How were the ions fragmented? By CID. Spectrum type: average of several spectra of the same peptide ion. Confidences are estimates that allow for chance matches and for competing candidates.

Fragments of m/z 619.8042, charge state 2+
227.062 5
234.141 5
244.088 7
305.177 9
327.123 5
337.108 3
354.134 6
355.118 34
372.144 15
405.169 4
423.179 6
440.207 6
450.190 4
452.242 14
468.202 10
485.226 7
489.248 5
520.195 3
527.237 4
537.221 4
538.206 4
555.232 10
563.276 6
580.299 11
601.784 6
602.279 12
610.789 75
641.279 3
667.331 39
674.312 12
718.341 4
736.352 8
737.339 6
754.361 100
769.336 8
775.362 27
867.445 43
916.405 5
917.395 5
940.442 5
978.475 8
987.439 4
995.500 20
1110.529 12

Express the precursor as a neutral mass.
A neutral mass of 1237.594 Da follows from (m/z − 1.00728) × 2.

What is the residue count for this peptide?
The peptide has 11 residues.

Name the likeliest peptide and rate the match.
QDQLSSQFASK
Posterior probability: 99%

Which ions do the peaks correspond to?
b2-NH3 = 227.062, y2 = 234.141, b2 = 244.088, y3 = 305.177, b3-H2O = 354.134, b3-NH3 = 355.118, b3 = 372.144, SSQF internal = 450.190, y4 = 452.242, b4-NH3 = 468.202, b4 = 485.226, y9-H2O++ = 489.248, b5-NH3 = 555.232, y5-NH3 = 563.276, y5 = 580.299, precursor-H2O++ = 610.789, b6-H2O = 641.279, y6 = 667.331, y7-H2O = 736.352, y7-NH3 = 737.339, y7 = 754.361, b7-H2O = 769.336, y8 = 867.445, b8-H2O = 916.405, b8-NH3 = 917.395, y9-NH3 = 978.475, b9-H2O = 987.439, y9 = 995.500, y10 = 1110.529

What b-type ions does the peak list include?
b2, b3 and b4.

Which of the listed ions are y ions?
y2, y3, y4, y5, y6, y7, y8, y9 and y10.